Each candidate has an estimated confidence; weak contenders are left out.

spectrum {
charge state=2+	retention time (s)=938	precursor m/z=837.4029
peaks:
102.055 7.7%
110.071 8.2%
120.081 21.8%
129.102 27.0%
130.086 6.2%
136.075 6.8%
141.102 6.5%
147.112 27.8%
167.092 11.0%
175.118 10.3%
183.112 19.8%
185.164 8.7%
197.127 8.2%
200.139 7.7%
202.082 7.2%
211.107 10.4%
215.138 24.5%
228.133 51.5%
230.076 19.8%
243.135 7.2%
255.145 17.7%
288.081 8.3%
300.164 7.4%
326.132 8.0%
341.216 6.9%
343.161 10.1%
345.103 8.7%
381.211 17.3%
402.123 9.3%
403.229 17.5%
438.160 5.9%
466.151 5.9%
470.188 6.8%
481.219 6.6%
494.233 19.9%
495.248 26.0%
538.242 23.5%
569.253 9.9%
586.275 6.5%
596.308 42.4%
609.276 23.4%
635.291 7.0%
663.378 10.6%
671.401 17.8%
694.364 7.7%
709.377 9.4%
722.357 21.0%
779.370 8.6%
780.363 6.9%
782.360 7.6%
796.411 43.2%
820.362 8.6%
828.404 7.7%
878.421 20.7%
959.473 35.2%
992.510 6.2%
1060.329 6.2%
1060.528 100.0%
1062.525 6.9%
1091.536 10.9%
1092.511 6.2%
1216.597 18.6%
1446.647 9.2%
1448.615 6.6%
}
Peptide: LNDDGVTYSITNSFK
How sure: 99%
Elemental formula: C73H112N18O27 | Calculated monoisotopic mass: 1672.7944 Da | Bond coverage: 11 of 14 | Protein match: Peptidase M41, FtsH domain-containing protein (DDB_G0284249, Q54PX1) | Residues: 202-216 | Precursor neutral mass: 1672.791 Da | Order taken from the database: L1-N2, G5-V6, S13-F14
Annotated peaks: y9 1060.528, b2 228.133, y7 796.411, y5 596.308, y8 959.473, y1 147.112, y1-H2O 129.102, y4 495.248, internal-IT 215.138, F immonium 120.081, internal-ND 230.076, y11 1216.597, y3 381.211, b2-NH3 211.107, b3 343.161, y6 709.377, internal-NDDG 402.123, y13 1446.647, internal-NDD 345.103, internal-DDG 288.081, internal-IT-H2O 197.127, b3-NH3 326.132, parent-H2O²⁺ 828.404, a2 200.139, internal-NS 202.082, Y immonium 136.075, y1-NH3 130.086

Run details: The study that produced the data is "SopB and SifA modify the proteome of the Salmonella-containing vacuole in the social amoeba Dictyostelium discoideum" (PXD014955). The study's record names Dictyostelium discoideum and Salmonella enterica subsp. enterica serovar Typhimurium str. 14028S. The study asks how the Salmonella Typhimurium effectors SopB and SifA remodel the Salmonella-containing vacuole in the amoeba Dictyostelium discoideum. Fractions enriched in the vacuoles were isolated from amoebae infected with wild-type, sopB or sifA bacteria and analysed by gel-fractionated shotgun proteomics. Conditions of this sample: fraction: gel slice 4. Peptides were produced with trypsin as the protease. Acquisition details: instrument Q Exactive, fragmentation HCD.